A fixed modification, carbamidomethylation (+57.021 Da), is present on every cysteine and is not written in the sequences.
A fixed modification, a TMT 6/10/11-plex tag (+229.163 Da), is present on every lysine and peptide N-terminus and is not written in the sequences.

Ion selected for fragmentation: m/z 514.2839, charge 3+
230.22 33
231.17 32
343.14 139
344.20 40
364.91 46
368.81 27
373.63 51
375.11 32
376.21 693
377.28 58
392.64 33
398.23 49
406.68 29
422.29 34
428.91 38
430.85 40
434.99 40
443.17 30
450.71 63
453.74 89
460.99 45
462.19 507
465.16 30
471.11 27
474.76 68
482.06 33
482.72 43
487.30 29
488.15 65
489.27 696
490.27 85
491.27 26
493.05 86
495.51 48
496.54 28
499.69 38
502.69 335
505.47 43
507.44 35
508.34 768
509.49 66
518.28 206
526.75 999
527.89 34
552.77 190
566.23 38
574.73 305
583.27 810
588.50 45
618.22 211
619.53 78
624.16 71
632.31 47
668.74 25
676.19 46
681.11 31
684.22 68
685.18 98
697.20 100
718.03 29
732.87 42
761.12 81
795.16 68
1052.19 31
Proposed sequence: GSSYGNQELK (prob. 0.99)
Mods: only the fixed ones; Theoretical neutral mass: 1539.8299 Da; Mass error: +0.0 ppm; Matched intensity: 61%; Taxon: Mus musculus; Order not shown by the fragments: G1-Y4
Fragment annotation:
- 526.75: b8++
- 583.27: b9++
- 508.34: p-H2O+++
- 489.27: y2
- 376.21: y1
- 462.19: b7++
- 618.22: y3
- 490.27: y2 isotope
- 624.16: b4
- 795.16: b6
- 377.28: y1 isotope
- 373.63: y4++
- 681.11: b5
- 443.17: b3-H2O

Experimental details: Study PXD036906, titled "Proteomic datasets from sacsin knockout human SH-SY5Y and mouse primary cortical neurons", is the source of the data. Origin (species): Mus musculus. Digestion of the proteins employed trypsin. Peptides were fragmented with CID. Expect fragment mass errors of up to 0.5 m/z.